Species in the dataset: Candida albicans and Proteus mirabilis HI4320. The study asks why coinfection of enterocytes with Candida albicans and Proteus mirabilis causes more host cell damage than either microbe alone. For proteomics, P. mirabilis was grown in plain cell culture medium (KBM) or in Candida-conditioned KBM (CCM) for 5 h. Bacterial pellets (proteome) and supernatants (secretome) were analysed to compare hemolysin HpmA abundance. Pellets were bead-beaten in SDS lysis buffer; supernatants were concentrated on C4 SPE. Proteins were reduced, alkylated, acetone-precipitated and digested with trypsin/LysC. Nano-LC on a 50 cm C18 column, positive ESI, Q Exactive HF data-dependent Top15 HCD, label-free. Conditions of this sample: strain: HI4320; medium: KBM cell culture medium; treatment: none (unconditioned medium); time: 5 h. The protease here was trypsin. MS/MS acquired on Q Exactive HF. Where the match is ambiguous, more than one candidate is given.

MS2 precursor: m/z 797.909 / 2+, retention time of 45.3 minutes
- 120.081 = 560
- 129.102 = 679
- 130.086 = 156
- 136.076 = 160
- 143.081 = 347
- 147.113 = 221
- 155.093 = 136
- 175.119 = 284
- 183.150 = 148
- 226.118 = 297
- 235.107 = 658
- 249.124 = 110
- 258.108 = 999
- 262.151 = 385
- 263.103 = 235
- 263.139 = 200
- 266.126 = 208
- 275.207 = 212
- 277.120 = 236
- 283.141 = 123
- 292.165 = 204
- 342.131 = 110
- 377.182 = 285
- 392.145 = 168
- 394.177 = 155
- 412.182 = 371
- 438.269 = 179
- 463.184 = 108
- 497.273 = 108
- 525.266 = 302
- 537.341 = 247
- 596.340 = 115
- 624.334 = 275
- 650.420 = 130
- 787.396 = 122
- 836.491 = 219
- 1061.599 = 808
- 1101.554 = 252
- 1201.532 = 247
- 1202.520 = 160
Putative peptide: AADFEPQGEIVYKK
Match confidence: 99%
Modified residues: none
Elemental formula: C73H111N17O23
Calculated monoisotopic mass: 1593.8039 Da
Explained intensity: 57%
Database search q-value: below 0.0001
Protein: Protein UshA [includes: UDP-sugar hydrolase and 5'-nucleotidase] (ushA, B4F1P5)
Protein's organism: Proteus mirabilis
Observed mass: 1593.803 Da
Residues the ladder does not order: F4-E5, P6-Q7, G8-E9
Peak assignments: 147.113 y1 | 275.207 y2 | 438.269 y3 | 537.341 y4 | 650.420 y5 | 836.491 y7 | 1061.599 y9 | 143.081 b2 | 258.108 b3 | 129.102 y1-H2O | 130.086 y1-NH3 | 283.141 internal PQG | 392.145 internal DFE | 412.182 internal EPQG | 463.184 internal ADFE | 525.266 internal PQGEI | 624.334 internal PQGEIV | 120.081 immonium F | 136.076 immonium Y